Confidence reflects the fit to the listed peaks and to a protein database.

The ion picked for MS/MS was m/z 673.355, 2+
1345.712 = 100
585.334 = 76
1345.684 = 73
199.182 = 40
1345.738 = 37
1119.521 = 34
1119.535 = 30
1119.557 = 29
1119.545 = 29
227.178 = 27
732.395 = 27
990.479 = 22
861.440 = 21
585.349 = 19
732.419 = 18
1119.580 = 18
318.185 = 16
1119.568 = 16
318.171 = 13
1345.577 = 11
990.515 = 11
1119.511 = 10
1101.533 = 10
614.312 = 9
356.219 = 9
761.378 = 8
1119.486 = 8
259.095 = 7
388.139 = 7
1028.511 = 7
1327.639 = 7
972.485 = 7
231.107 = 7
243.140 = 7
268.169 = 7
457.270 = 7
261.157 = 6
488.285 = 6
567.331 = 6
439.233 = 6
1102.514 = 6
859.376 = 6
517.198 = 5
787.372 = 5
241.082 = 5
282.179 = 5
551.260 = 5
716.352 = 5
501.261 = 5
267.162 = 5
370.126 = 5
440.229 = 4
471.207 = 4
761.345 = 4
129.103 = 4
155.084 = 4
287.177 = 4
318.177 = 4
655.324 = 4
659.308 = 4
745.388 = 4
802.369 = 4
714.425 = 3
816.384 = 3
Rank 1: LIEEEFPGIGNK
Confidence in the match: near certain
Molecular formula: C61H96N14O20 | Monoisotopic mass: 1344.6925 Da | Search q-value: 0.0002 | Source protein: Collagenase 3 (Mmp13, P33435) | Protein positions: 420-431 | Neutral mass: 1344.695 Da | Order not shown by the fragments: G8-I9, N11-K12
Assignments: {"y2+": 261.157, "y3+": 318.177, "y5+": 488.285, "y6+": 585.334, "y7+": 732.395, "y8+": 861.440, "y9+": 990.479, "y10+": 1119.535, "b2+": 227.178, "b3+": 356.219, "b5+": 614.312, "b6+": 761.378, "b9+": 1028.511, "y1-H2O+": 129.103, "y9-H2O+": 972.485, "y10-H2O+": 1101.533, "y10-NH3+": 1102.514, "y10-H2O++": 551.260, "a2+": 199.182, "prec+": 1345.712, "int(PGI)": 268.169, "int(EEE-H2O)": 370.126, "int(EEE)": 388.139, "int(PGIGN)": 439.233}

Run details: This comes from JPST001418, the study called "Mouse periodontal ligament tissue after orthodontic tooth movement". Source species: Mus musculus. Sample details: strain: C57BL/6J; material: periodontal ligament, mesial side (compression); treatment: orthodontic tooth movement (Ni-Ti coil spring, 25 gf); time: 14 days. The sample was digested using trypsin. The measurements were made on TripleTOF 5600.